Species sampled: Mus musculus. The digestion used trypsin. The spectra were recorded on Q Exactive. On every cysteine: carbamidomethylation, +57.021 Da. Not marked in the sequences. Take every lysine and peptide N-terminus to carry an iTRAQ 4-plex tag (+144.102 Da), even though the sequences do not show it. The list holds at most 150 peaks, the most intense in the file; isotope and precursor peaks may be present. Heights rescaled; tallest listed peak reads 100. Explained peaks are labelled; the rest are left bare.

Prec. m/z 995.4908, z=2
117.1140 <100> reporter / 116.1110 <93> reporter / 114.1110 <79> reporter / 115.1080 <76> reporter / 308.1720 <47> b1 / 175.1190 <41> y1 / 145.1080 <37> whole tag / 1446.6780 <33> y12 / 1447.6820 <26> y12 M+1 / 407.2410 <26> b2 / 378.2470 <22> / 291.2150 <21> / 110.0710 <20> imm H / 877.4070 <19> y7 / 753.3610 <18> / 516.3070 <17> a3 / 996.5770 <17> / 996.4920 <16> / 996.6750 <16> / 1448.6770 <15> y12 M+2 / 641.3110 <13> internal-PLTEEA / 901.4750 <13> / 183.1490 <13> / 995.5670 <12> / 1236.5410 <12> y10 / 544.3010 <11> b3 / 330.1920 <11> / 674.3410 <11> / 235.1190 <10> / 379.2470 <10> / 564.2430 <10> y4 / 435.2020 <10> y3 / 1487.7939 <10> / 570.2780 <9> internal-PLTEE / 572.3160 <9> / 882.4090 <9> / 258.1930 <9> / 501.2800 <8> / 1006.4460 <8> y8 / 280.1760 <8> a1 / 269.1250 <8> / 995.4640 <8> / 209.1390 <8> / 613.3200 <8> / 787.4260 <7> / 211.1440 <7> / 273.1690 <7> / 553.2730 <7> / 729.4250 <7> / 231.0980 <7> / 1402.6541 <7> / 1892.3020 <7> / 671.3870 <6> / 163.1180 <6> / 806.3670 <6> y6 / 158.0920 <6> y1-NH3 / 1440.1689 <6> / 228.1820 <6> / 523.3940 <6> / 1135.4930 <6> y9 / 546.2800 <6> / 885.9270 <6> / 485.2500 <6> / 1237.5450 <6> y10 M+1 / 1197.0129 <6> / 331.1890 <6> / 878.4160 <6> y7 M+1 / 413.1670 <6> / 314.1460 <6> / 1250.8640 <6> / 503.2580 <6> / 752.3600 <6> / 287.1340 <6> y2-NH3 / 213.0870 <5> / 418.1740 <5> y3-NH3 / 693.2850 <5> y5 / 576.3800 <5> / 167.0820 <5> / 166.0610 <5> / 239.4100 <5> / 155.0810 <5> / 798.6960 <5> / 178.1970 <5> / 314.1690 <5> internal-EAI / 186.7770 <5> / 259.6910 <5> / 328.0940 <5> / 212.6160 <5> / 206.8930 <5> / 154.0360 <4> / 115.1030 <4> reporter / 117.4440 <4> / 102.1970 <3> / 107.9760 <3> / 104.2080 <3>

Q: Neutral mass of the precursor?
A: M = (m/z − 1.00728) × 2 = 1988.967 Da.

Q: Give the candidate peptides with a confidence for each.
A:
#1 YVHPLTEEAIEEMER [firm]

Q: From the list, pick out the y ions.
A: y1, y3, y4, y5, y6, y7, y8, y9, y10 and y12.